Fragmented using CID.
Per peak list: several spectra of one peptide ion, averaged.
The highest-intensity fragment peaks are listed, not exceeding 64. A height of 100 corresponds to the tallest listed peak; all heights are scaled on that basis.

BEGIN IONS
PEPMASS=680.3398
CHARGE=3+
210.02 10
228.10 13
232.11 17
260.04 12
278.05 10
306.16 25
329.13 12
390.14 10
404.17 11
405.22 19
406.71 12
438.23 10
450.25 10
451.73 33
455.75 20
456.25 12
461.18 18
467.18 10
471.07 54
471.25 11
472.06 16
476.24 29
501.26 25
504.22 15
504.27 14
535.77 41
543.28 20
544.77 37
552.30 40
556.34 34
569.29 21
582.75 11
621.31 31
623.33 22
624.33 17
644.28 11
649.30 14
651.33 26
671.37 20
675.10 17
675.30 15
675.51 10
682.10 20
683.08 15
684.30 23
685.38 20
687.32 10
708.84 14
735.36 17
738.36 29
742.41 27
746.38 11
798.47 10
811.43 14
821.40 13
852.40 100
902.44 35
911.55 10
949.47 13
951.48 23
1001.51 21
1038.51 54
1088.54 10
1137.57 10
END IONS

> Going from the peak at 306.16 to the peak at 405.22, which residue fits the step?
Subtraction gives 99.06, which matches the residue mass of valine (V) (99.07).

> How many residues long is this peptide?
It has 19 residues.

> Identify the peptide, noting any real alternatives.
AKGVDTVAC(+57.02)VSVNDAFVMR
Estimated probability: 0.99

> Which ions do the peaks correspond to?
306.16 is y2, 405.22 is y3, 451.73 is b9^2+, 471.25 is b5, 476.24 is y8^2+, 501.26 is b10^2+, 535.77 is b11-H2O^2+, 544.77 is b11^2+, 552.30 is y4, 569.29 is y10^2+, 623.33 is y5, 624.33 is y5 iso1, 649.30 is y11^2+, 651.33 is b13^2+, 671.37 is b7, 708.84 is b14^2+, 735.36 is b15-H2O^2+, 738.36 is y6, 742.41 is b8, 852.40 is y7, 902.44 is b9, 951.48 is y8, 1001.51 is b10, 1038.51 is y9, 1088.54 is b11, 1137.57 is y10

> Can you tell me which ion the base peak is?
At m/z 852.40 the ion is y7, which denotes the last 7 residues (NDAFVMR), charge 1+.